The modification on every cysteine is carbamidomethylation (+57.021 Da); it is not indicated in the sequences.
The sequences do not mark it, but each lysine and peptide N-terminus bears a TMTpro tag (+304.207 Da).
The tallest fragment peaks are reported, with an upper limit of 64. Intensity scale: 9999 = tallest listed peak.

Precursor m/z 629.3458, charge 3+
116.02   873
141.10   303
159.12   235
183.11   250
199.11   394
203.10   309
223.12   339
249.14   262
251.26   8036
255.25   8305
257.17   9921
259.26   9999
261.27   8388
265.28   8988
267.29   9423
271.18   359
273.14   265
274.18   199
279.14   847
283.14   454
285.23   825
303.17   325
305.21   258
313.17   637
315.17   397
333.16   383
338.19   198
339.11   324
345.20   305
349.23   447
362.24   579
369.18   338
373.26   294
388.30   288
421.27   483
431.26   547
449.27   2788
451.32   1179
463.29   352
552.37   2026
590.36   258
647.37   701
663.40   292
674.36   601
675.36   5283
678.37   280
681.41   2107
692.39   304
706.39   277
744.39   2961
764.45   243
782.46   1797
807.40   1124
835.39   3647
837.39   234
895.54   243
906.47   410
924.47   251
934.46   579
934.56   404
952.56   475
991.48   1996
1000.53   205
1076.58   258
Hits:
1) GSPECVGLTETK, probability 99%
Mods: only the fixed ones
Elemental formula: C68[13C]14H138N16[15N]4O27S
Mass error: +2.3 ppm
Matched intensity: 26%
Cleavages seen: 10 of 11
Neutral mass: 1885.016 Da
Annotation: 675.36: b4; 835.39: b5; 449.27: b2; 681.41: y3; 552.37: y2; 991.48: b7; 782.46: y4; 451.32: y1; 807.40: a5; 647.37: a4; 362.24: b1; 934.46: b6; 431.26: b2-18; 421.27: a2; 952.56: y6; 906.47: a6; 934.56: y6-18; 663.40: y3-18; 305.21: tag ion; 764.45: y4-18; 895.54: y5

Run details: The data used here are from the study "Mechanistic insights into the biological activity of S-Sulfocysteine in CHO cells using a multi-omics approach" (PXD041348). Organism of origin: Cricetulus griseus. Sample details: run type: fraction series; strain: CHO-K1 GS; material: cells; extract: tryptic peptides, high pH reversed-phase fraction; fraction: fraction 2. The protease here was trypsin. Acquisition was done on timsTOF Pro.